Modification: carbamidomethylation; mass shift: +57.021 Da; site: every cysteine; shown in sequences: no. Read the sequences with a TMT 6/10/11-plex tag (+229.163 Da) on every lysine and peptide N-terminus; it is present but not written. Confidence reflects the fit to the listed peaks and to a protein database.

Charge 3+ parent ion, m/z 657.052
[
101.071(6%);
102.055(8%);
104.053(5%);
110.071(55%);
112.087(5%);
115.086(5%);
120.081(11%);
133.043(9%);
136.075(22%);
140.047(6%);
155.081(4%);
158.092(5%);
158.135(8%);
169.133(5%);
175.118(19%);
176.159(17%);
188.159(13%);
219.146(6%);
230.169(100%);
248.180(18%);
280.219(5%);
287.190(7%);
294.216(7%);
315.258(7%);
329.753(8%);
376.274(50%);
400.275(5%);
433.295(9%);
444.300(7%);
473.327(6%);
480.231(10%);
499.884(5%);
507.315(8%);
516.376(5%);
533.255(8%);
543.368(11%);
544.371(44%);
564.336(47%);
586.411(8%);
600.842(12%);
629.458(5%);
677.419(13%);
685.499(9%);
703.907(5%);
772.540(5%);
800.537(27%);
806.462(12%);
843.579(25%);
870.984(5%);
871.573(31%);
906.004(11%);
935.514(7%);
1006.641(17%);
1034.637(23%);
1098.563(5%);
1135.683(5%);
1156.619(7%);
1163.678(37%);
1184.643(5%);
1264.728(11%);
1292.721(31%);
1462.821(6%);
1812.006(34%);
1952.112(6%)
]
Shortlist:
* KVNAYEELGMK (prob. 0.99)
Modified residues: only the fixed ones | Explained intensity: 53% | Cleavages seen: 9 of 10 | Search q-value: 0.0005 | From protein: Chromo domain-containing protein (NEMVEDRAFT_v1g158808, A7RHT1) | Location: 113-123 | Taxon: Nematostella vectensis | Residues the ladder does not order: V2-N3
Peak annotations: 230.169 = intact tag | 376.274 = y1 | 564.336 = y3 | 1163.678 = b6 | 1292.721 = b7 | 871.573 = b4 | 800.537 = b3 | 843.579 = a4 | 1034.637 = b5 | 136.075 = imm(Y) | 1006.641 = a5 | 677.419 = y4 | 806.462 = y5 | 1264.728 = a7 | 507.315 = y2 | 102.055 = imm(E) | 294.216 = b1(2+) | 1462.821 = b9 | 1135.683 = a6 | 1098.563 = y7 | 104.053 = imm(M) | 772.540 = a3

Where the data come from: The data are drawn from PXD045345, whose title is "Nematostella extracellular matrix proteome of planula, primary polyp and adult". Derived from Nematostella vectensis. Conditions of this sample: material: decellularized mesoglea (extracellular matrix). The peptides result from digestion with trypsin. Data were collected on Q Exactive.